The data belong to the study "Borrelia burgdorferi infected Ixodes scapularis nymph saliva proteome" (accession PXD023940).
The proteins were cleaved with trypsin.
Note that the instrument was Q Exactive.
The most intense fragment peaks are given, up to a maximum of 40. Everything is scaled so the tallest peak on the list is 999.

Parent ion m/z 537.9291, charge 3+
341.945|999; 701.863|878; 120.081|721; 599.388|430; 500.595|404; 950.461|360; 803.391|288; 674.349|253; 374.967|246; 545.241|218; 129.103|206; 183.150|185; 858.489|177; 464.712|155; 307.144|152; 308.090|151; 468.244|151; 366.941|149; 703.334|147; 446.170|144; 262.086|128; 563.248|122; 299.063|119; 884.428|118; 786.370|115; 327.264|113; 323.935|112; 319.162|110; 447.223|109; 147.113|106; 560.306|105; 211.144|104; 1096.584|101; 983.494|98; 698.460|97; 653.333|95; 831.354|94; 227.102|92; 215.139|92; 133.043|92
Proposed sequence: TC(cam)TTVVFENLQGDK
Confidence: 0.99
Matched intensity: 36% | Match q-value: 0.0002 | Organism: Ixodes scapularis | Residues whose order the peaks leave open: T1-C2, T3-V5, G12-D13
Identified fragments:
341.945|999 ?; 701.863|878 ?; 120.081|721 F immonium; 599.388|430 ?; 500.595|404 ?; 950.461|360 y8; 803.391|288 y7; 674.349|253 y6; 374.967|246 ?; 545.241|218 b5-H2O; 129.103|206 y1-H2O; 183.150|185 ?; 858.489|177 ?; 464.712|155 ?; 307.144|152 ?; 308.090|151 ?; 468.244|151 ?; 366.941|149 ?; 703.334|147 ?; 446.170|144 b4-H2O; 262.086|128 b2; 563.248|122 b5; 299.063|119 ?; 884.428|118 ?; 786.370|115 y7-NH3; 327.264|113 ?; 323.935|112 ?; 319.162|110 y3; 447.223|109 y4; 147.113|106 y1; 560.306|105 y5; 211.144|104 ?; 1096.584|101 ?; 983.494|98 ?; 698.460|97 ?; 653.333|95 ?; 831.354|94 ?; 227.102|92 ?; 215.139|92 ?; 133.043|92 C(cam) immonium